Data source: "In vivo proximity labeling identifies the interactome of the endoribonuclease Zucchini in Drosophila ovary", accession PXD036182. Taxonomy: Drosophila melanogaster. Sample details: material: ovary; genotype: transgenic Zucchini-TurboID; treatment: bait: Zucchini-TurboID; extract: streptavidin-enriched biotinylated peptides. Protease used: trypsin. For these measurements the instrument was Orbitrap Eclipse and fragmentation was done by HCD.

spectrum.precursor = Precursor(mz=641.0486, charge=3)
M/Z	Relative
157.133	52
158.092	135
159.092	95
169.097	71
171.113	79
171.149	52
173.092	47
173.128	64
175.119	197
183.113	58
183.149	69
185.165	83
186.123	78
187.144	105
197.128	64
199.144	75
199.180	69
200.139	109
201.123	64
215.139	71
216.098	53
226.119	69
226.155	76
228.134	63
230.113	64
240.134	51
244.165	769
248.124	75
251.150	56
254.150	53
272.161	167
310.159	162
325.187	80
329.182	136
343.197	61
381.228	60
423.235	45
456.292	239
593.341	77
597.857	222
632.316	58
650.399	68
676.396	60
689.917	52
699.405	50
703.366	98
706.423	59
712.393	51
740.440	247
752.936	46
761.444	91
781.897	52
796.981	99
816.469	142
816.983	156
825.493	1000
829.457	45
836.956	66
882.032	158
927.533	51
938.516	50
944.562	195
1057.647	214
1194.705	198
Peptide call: (cam)-TLGITALHIKLRATGGNK - 80%
Neutral mass: 1920.124 Da
Assigned peaks:
int(LG) 171.113
int(TA) 173.092
int(IT-CO) 187.144
int(IT-H2O) 197.128
int(IT) 215.139
int(TGG) 216.098
y5-NH3^2 230.113
a2 244.165
int(LH) 251.150
b2-H2O 254.150
b2 272.161
b3 329.182
int(GITA) 343.197
int(TALH) 423.235
y11^2 597.857
y13^2 689.917
y14^2 740.440
y15^2 796.981
y8 816.469
y16-NH3^2 816.983
y16^2 825.493
y17^2 882.032
y9-NH3 927.533
y9 944.562
y10 1057.647
y11 1194.705